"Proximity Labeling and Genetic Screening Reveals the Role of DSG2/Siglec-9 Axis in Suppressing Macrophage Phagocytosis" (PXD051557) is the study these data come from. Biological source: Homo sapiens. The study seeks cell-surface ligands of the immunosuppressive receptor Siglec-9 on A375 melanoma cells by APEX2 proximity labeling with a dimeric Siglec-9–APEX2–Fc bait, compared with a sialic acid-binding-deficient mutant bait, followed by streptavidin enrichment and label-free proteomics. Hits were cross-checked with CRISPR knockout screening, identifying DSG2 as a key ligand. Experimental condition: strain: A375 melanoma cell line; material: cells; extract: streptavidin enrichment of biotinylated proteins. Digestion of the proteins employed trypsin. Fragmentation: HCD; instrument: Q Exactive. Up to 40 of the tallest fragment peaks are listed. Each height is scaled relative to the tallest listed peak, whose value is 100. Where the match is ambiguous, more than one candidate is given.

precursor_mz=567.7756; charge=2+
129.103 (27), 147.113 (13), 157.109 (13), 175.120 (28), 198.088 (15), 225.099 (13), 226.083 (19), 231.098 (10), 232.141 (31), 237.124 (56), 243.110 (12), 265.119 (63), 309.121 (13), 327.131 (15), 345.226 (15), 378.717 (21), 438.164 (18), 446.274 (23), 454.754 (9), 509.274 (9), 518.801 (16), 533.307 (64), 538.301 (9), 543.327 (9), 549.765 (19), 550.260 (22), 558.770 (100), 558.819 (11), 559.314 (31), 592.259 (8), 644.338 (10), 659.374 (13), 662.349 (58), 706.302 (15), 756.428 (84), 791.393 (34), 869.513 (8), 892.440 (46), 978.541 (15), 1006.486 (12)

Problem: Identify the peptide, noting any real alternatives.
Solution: QNTEESTIGR (99%)

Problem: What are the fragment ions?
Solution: y_1-H2O at 157.109; y_1 at 175.120; b_2-H2O at 225.099; b_2-NH3 at 226.083; TE internal at 231.098; y_2 at 232.141; b_2 at 243.110; b_3-NH3 at 327.131; y_3 at 345.226; y_4 at 446.274; y_5 at 533.307; p-H2O++ at 558.770; y_6-H2O at 644.338; y_6 at 662.349; y_7 at 791.393; y_8 at 892.440; y_9 at 1006.486

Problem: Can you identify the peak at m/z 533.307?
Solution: The annotation at m/z 533.307 is y_5, which stands for the last 5 residues (STIGR), charge 1+.